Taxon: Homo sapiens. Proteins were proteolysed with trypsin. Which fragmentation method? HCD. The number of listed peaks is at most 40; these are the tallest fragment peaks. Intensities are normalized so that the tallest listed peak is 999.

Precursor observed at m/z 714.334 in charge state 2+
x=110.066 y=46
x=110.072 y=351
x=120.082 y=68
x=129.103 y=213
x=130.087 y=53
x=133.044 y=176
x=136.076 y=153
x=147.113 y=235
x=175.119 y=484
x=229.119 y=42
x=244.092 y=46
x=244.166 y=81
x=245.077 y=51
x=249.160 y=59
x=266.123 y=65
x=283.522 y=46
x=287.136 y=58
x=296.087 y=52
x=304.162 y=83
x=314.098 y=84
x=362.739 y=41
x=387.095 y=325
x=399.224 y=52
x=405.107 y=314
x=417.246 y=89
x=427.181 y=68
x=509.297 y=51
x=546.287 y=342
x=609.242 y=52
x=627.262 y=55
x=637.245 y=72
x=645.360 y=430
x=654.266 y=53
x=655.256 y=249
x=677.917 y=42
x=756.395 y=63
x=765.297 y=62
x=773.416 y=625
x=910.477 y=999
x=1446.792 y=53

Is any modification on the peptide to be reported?
Yes (carbamidomethylation on C3).

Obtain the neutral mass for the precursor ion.
Neutral mass = 2 × (m/z − 1.00728) = 1426.653 Da.

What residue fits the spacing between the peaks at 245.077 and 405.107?
Measured gap 160.030 versus residue mass 160.031: a match to cysteine (C) with carbamidomethylation.

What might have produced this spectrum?
EDC[+57.0215]IHQVELER
Reliability: secure, 99%
Competing matches: nothing close

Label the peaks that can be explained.
110.072: imm(H) | 133.044: imm(C(cam)) | 175.119: y1 | 229.119: int. VE | 245.077: b2 | 266.123: int. HQ | 287.136: y2-NH3 | 304.162: y2 | 387.095: b3-H2O | 405.107: b3 | 417.246: y3 | 546.287: y4 | 637.245: b5-H2O | 645.360: y5 | 655.256: b5 | 756.395: y6-NH3 | 765.297: b6-H2O | 773.416: y6 | 910.477: y7

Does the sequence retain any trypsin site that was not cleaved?
Zero.